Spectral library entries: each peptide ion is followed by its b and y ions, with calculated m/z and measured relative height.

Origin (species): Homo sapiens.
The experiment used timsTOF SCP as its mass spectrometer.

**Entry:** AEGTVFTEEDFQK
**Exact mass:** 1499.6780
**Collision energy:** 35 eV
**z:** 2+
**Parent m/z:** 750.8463
258.108(52) "b3"
275.171(36) "y2"
359.156(42) "b4"
422.240(24) "y3"
458.225(83) "b5"
537.267(35) "y4"
605.293(40) "b6"
666.309(26) "y5"
706.341(43) "b7"
795.352(30) "y6"
835.383(27) "b8"
896.400(100) "y7"
964.426(30) "b9"
1043.468(53) "y8"
1079.453(27) "b10"
1142.536(37) "y9"
1300.606(12) "y11"

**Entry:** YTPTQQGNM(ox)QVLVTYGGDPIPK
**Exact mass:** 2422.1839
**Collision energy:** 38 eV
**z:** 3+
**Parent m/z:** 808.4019
454.302(46) "y4"
474.245(71) "y9(2+)"
580.322(36) "y11(2+)"
591.277(51) "b5"
683.372(66) "y7"
767.403(86) "y14(2+)"
824.424(58) "y15(2+)"
846.436(58) "y8"
947.483(62) "y9"
980.993(85) "y18(2+)"
1046.552(56) "y10"
1159.636(42) "y11"
1264.563(100) "b11"

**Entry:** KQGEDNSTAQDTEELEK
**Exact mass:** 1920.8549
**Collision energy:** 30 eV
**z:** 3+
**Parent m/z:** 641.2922
380.167(89) "b7(2+)"
430.691(14) "b8(2+)"
518.282(95) "y4"
558.252(69) "b5"
587.752(66) "b11(2+)"
625.791(85) "y11(2+)"
647.325(74) "y5"
672.295(51) "b6"
748.372(36) "y6"
759.327(67) "b7"
860.374(38) "b8"
863.399(59) "y7"
931.412(9) "b9"
991.458(100) "y8"
1059.470(50) "b10"
1062.495(55) "y9"

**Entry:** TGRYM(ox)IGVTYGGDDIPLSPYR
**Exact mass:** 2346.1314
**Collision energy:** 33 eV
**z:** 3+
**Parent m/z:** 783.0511
366.706(100) "y6(2+)"
435.235(53) "y3"
447.729(43) "b8(2+)"
498.253(86) "b9(2+)"
522.267(19) "y4"
635.351(37) "y5"
636.806(38) "b12(2+)"
727.352(57) "y13(2+)"
732.404(41) "y6"
751.833(47) "b14(2+)"
808.375(45) "b15(2+)"
894.450(26) "b8"
995.498(21) "b9"
1189.585(36) "y11"

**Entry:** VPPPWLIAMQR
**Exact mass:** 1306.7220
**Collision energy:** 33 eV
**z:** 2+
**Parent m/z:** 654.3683
294.181(84) "b3"
505.255(76) "y4"
618.339(22) "y5"
731.423(100) "y6"
917.503(51) "y7"
1014.555(29) "y8"
1111.608(96) "y9"

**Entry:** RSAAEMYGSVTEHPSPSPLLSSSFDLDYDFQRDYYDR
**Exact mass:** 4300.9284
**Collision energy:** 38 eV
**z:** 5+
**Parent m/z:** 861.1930
433.695(57) "b8(2+)"
515.257(51) "b5"
526.745(50) "b10(2+)"
581.767(51) "y8(2+)"
616.273(52) "y4"
646.298(29) "b6"
720.813(63) "y10(2+)"
802.362(41) "b15(2+)"
834.868(42) "y12(2+)"
892.382(36) "y13(2+)"
894.404(100) "b17(2+)"
965.916(48) "y14(2+)"
999.473(47) "b19(2+)"
1009.432(53) "y15(2+)"
1052.948(64) "y16(2+)"
1096.464(40) "y17(2+)"
1143.047(57) "b22(2+)"
1153.006(4) "y18(2+)"
1153.531(32) "b11"

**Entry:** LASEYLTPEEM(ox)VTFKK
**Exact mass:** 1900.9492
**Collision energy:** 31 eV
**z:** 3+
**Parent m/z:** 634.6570
523.324(48) "y4"
562.786(53) "y9(2+)"
564.266(86) "b5"
613.310(100) "y10(2+)"
669.852(98) "y11(2+)"
769.428(55) "y6"
859.421(81) "y14(2+)"
1124.566(43) "y9"

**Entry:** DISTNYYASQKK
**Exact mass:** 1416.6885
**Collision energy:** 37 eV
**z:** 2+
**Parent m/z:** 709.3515
229.118(64) "b2"
275.208(69) "y2"
316.150(69) "b3"
403.266(38) "y3"
417.198(49) "b4"
490.298(61) "y4"
531.241(75) "b5"
561.336(60) "y5"
694.304(100) "b6"
724.399(92) "y6"
857.368(44) "b7"
887.462(89) "y7"
928.405(48) "b8"
1001.505(64) "y8"
1015.437(61) "b9"
1102.553(31) "y9"
1143.495(44) "b10"
1189.585(6) "y10"

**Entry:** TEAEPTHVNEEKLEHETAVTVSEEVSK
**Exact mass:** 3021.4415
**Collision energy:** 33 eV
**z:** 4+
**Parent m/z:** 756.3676
231.098(55) "b2"
302.135(58) "b3"
333.213(49) "y3"
383.672(49) "b7(2+)"
431.177(42) "b4"
433.206(100) "b8(2+)"
439.727(81) "y8(2+)"
462.256(23) "y4"
591.298(29) "y5"
678.330(79) "y6"
683.318(79) "b12(2+)"
777.399(36) "y7"
804.381(31) "b14(2+)"
872.910(50) "b15(2+)"
878.447(62) "y8"
893.465(53) "y16(2+)"
937.432(70) "b16(2+)"
977.515(36) "y9"
1023.474(6) "b18(2+)"
1048.552(27) "y10"